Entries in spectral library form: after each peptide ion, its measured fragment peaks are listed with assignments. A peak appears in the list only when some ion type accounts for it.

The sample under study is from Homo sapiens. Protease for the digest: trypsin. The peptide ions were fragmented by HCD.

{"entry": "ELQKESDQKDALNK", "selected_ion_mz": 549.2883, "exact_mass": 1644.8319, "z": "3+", "mz_array": [101.072,101.108,102.056,129.103,130.087,147.113,215.140,225.124,244.131,261.156,353.184,399.729,400.223,408.736,445.281,543.287,543.614,560.307,565.280,574.287,610.322,629.827,638.330,688.402,693.352,693.850,812.379,813.368,830.393], "intensity_array": [0.15,0.02,0.13,1.00,0.19,0.22,0.27,0.04,0.09,0.15,0.04,0.15,0.25,0.03,0.03,0.04,0.04,0.18,0.03,0.08,0.06,0.03,0.10,0.08,0.04,0.08,0.11,0.03,0.03], "ann": ["imm(Q)","imm(K)","a1","y1-H2O","y1-NH3","y1","a2","b2-H2O","y2-NH3","y2","b3-H2O","y7-H2O 2+","y7-NH3 2+","y7 2+","y4","parent-H2O 3+","parent-NH3 3+","y5","y10-H2O 2+","y10 2+","b5-H2O","y11-NH3 2+","y11 2+","y6","b12 2+","y12-NH3 2+","b7-H2O","b7-NH3","b7"]}
Est. probability: 99%

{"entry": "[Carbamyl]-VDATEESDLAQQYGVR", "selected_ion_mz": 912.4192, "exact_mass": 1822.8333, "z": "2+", "mz_array": [143.081,175.119,187.071,231.097,258.108,270.108,288.119,292.128,301.150,329.145,331.208,360.140,412.182,430.193,494.272,541.224,622.332,688.276,750.389,821.426,934.513,1049.534,1118.549,1136.568,1247.609,1248.603,1265.611,1376.640,1394.654,1495.702,1681.779], "intensity_array": [0.16,0.42,0.10,0.09,0.80,0.21,0.12,0.08,0.13,0.53,0.45,0.11,0.48,0.33,0.40,0.37,0.40,0.18,0.72,0.83,0.50,0.55,0.10,1.00,0.11,0.11,0.72,0.12,0.48,0.34,0.10], "ann": ["b1","y1","DA internal","TE internal","b2","DAT-H2O internal","DAT internal","QY internal","a3","b3","y3","TEE internal","b4-H2O","b4","y4","b5-H2O","y5","b6","y6","y7","y8","y9","y10-H2O","y10","y11-H2O","y11-H2O 13C","y11","y12-H2O","y12","y13","y15"]}
Est. probability: 99%

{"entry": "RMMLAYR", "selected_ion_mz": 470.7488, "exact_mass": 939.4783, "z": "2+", "mz_array": [112.088,136.077,157.109,158.093,175.120,207.114,217.138,235.111,245.133,260.154,263.090,271.124,288.150,316.169,321.158,338.184,376.173,391.197,392.196,402.166,409.222,419.191,462.236,504.282,514.263,515.247,522.306,532.277,575.320,586.287,603.314,636.319,653.348,738.383,749.352,766.378,784.389], "intensity_array": [0.18,0.65,0.24,0.38,1.00,0.08,0.02,0.09,0.03,0.01,0.05,0.15,0.05,0.06,0.31,0.06,0.06,0.05,0.11,0.09,0.12,0.16,0.91,0.20,0.02,0.19,0.23,0.33,0.36,0.35,0.94,0.04,0.58,0.60,0.10,0.35,0.69], "ann": ["imm(R-NH3)","imm(Y)","y1-H2O","y1-NH3","y1","AY-CO internal","ML-CO internal","AY internal","ML internal","a2","MM internal","b2-NH3","b2","MLA internal","y2-NH3","y2","MML internal","a3","y3-NH3","b3-NH3","y3","b3","parent-NH3 2+","a4","b4-H2O","b4-NH3","y4","b4","a5","b5-NH3","b5","y5-NH3","y5","a6","b6-NH3","b6","y6"]}
Est. probability: 99%